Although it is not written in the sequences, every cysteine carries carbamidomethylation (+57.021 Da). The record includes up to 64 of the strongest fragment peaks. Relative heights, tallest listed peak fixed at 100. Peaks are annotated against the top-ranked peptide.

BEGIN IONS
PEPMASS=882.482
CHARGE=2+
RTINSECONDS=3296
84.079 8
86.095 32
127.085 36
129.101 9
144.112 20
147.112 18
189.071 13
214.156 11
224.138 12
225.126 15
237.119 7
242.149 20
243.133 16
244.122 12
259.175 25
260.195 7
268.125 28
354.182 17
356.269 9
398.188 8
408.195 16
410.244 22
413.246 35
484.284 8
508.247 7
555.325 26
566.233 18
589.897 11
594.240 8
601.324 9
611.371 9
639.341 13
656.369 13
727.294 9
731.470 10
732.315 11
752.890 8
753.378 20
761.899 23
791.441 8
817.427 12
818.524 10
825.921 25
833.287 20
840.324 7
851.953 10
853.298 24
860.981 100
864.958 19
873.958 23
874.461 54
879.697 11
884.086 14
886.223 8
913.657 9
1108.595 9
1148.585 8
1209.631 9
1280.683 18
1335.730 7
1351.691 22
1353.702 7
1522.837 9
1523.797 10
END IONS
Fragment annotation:
| m/z | ion |
|---|---|
| 413.25 | b3 |
| 86.10 | imm L/I |
| 555.33 | b5 |
| 761.90 | y13++ |
| 873.96 | precursor-NH3++ |
| 1351.69 | y12 |
| 242.15 | b2 |
| 147.11 | y1 |
| 1280.68 | y11 |
| 225.13 | b2-NH3 |
| 639.34 | b6-NH3 |
| 656.37 | b6 |
| 817.43 | y14-NH3++ |
| 224.14 | b2-H2O |
| 214.16 | a2 |
| 129.10 | y1-H2O |
| 1522.84 | y13 |
| 1209.63 | y10 |
| 1108.60 | y9 |
| 484.28 | b4 |
| 752.89 | b13++ |
| 260.20 | y2 |
Likeliest peptide: IQK[+43.0058]AATYEEIKDAIK
ID confidence: probable
Next best: none close
Mods: carbamylation on K3
Monoisotopic mass: 1762.9465 Da
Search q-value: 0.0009
Precursor neutral mass: 1762.949 Da
Order not fixed by the main ion series: I1-Q2, Y7-A13

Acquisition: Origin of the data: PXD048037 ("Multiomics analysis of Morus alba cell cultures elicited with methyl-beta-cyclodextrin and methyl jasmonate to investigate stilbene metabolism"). In terms of species, the sample is from Morus alba. The sample: material: suspension culture cells; extract: total protein, phenol extraction, tryptic digest. Digestion of the proteins employed trypsin. Mass spectrometer: 6550 iFunnel Q-TOF LC/MS. Fragmentation method: CID.